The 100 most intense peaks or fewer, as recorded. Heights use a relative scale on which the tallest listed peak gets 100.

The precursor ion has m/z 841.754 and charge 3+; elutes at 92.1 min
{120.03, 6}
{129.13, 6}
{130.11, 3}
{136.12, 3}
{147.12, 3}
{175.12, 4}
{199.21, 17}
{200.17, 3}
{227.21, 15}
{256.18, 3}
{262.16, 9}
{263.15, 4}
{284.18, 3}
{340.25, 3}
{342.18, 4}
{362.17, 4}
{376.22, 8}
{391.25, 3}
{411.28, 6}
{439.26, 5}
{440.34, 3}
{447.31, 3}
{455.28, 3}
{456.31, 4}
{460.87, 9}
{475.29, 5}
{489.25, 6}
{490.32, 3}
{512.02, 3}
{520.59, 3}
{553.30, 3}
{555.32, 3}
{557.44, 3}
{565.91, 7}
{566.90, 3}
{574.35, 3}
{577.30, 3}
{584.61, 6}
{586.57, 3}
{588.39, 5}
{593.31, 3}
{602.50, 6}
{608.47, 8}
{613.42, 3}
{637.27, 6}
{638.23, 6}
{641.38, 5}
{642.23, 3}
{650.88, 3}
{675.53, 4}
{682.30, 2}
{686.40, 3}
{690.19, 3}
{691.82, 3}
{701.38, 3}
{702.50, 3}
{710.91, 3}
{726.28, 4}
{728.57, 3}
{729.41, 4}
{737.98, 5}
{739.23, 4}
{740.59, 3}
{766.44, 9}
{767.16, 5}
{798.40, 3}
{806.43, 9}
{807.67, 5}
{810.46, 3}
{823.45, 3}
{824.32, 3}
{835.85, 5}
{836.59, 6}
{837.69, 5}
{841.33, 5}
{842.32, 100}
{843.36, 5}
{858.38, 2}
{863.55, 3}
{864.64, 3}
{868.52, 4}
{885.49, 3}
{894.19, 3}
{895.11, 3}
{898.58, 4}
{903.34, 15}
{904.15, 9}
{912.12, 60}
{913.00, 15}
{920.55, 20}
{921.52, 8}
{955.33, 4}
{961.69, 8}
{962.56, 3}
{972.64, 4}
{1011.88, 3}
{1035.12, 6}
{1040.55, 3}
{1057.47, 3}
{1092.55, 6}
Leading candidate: LLLDFVPNHSSDQHPWFVESR
Estimated confidence: near certain, 99%
Bond coverage: 15 of 20
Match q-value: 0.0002
Peak annotations:
y_1: 175.12
y_2: 262.16
y_3: 391.25
y_5: 637.27
y_6: 823.45
y_7: 920.55
y_7++: 460.87
y_8: 1057.47
y_10++: 650.88
y_12++: 737.98
y_14++: 863.55
y_15++: 912.12
y_15+++: 608.47
y_16++: 961.69
y_17++: 1035.12
y_18++: 1092.55
y_19+++: 766.44
b_2: 227.21
b_3: 340.25
b_4: 455.28
b_5: 602.50
b_6: 701.38
a_2: 199.21
y_13++ or y_6-NH3: 806.43
precursor-H2O+++: 835.85
immonium F: 120.03
y_7 isotope: 921.52

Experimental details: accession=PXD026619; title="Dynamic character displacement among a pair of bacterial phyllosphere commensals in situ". The study's record names Rhizobium sp. Leaf68 and Sphingomonas sp. Leaf257. Enzymatic digestion was performed using trypsin. Mass spectrometer: Orbitrap Fusion. Fragmentation method: HCD. Low-resolution MS/MS; allow 0.5 m/z on fragment masses.